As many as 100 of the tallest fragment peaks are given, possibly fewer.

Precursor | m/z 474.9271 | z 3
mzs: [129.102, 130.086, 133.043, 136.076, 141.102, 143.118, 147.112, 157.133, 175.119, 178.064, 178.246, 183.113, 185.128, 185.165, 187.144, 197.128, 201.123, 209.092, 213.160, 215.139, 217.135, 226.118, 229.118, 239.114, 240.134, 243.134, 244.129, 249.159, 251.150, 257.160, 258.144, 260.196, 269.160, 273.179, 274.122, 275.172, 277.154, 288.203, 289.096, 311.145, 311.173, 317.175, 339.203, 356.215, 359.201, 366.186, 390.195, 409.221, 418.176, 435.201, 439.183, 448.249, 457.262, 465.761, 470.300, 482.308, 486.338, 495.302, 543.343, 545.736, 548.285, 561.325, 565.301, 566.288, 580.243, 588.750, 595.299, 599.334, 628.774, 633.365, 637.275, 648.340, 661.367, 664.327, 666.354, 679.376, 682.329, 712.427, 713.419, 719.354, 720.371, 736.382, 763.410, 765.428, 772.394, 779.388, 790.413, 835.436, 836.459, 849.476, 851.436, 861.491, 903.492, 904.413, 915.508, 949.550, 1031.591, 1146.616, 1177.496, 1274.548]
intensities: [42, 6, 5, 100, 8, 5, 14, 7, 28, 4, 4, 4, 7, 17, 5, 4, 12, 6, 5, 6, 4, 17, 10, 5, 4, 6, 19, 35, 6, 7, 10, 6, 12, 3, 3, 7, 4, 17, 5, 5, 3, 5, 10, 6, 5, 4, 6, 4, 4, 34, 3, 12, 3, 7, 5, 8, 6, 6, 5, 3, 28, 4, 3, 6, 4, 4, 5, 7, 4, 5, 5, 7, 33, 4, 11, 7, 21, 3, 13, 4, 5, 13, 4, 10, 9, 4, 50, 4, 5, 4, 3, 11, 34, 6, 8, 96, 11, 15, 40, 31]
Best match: YIDKIELLC(+57.02)QK
ID confidence: 99%
Modifications: carbamidomethylation on C9
Precursor error: +0.4 ppm
Matched intensity: 41%
Cleavages seen: 9 of 10
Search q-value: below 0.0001
Order not shown by the fragments: Y1-I2
Interpreted peaks:
129.102: y1-18
130.086: y1-17
133.043: imm. C(cam)
136.076: imm. Y
147.112: y1
249.159: a2
257.160: y2-18
258.144: y2-17
275.172: y2
277.154: b2
356.215: internal IEL
418.176: y3-17
435.201: y3
470.300: internal IDKI
548.285: y4
565.301: y9-17^2+
566.288: b9-17^2+
633.365: b5
661.367: y5
772.394: y6-18
790.413: y6
903.492: y7
1031.591: y8
1146.616: y9

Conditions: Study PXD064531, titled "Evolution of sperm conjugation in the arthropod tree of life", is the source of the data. The sample: organism: Cuerna striata; material: spermatostyles (pooled from several males); extract: SDS-PAGE gel slice, in-gel tryptic digest; fraction: gel slice 2. The protease here was trypsin. MS instrument: Orbitrap Fusion Lumos.